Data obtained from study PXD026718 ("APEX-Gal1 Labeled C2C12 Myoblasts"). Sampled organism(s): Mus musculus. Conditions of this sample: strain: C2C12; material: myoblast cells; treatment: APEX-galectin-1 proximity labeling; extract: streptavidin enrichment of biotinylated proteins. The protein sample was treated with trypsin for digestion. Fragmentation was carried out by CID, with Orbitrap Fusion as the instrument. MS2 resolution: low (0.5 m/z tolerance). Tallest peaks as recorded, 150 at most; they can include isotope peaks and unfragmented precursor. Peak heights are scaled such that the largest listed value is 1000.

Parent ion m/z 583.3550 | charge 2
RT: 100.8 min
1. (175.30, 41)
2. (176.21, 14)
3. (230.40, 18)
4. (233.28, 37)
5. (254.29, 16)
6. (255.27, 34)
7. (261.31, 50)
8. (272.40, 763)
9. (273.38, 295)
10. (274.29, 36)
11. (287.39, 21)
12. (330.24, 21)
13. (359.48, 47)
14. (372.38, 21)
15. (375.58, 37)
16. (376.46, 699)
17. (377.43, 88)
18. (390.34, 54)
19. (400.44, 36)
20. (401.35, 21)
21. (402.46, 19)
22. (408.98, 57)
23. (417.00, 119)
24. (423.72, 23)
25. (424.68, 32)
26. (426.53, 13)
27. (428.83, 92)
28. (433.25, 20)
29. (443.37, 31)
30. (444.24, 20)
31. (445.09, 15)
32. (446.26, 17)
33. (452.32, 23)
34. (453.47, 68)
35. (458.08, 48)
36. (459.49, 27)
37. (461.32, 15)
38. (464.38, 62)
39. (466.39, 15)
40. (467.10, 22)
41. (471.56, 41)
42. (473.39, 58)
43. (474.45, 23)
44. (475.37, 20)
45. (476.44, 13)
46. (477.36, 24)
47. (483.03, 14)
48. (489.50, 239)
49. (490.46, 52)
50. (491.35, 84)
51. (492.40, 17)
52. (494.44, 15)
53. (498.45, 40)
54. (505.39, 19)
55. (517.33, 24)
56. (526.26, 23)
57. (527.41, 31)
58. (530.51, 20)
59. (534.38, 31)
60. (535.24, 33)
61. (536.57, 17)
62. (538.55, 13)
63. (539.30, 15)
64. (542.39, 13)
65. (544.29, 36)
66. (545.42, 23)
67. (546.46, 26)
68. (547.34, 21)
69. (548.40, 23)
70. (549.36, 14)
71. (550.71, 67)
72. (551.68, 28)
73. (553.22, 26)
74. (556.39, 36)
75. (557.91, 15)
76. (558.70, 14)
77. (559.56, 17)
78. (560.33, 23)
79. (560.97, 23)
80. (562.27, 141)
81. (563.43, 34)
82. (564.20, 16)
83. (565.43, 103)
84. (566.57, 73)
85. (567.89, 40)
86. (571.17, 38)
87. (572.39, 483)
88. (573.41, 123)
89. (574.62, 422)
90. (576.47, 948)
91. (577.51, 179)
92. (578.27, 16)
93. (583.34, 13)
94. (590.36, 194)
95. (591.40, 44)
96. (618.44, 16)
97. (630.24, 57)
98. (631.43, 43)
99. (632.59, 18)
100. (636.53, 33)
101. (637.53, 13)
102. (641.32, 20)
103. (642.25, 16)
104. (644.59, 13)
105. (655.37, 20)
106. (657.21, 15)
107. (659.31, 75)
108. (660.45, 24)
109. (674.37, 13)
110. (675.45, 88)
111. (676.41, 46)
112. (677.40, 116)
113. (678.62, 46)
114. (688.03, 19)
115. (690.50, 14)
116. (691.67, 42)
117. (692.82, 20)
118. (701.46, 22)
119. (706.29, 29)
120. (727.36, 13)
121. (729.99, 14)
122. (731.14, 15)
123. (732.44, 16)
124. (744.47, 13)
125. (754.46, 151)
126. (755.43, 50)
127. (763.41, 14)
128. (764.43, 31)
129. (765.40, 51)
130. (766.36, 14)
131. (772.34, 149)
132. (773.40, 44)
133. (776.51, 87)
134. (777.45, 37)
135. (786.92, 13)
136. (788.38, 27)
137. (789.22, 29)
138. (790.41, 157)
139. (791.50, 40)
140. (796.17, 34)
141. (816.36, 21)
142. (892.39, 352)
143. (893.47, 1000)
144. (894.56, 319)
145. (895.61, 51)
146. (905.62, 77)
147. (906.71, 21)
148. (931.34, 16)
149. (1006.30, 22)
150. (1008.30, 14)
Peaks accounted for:
376.46	y(1) +K(tmt)
489.50	y(2) +L
576.47	y(3) +S
675.45	y(4) +V
776.51	y(5) +T
905.62	y(6) +E
261.31	b(2) +FI
390.34	b(3) +E
491.35	b(4) +T
590.36	b(5) +V
677.40	b(6) +S
790.41	b(7) +L
572.39	b(5)-H2O
772.34	b(7)-H2O
233.28	a(2)
562.27	a(5)
574.62	precursor-H2O^2
377.43	y(1) M+1
490.46	y(2) M+1
492.40	b(4) M+1
573.41	b(5)-H2O M+1
577.51	y(3) M+1
591.40	b(5) M+1
676.41	y(4) M+1
773.40	b(7)-H2O M+1
777.45	y(5) M+1
791.50	b(7) M+1
906.71	y(6) M+1
Suggested sequence: FIETVSLK(tmt) (confidence 99%)
Chemical formula: C52[13C]4H93N10[15N]O15 | Mass error: -0.2 ppm | Matched intensity: 43% | Bond coverage: 6 of 7 | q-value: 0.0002 | Protein match: Transmembrane protein 47 (Tmem47, Q9JJG6) | Position in protein: 137-144 | Measured neutral mass: 1164.695 Da | Stretches of unproven order: F1-I2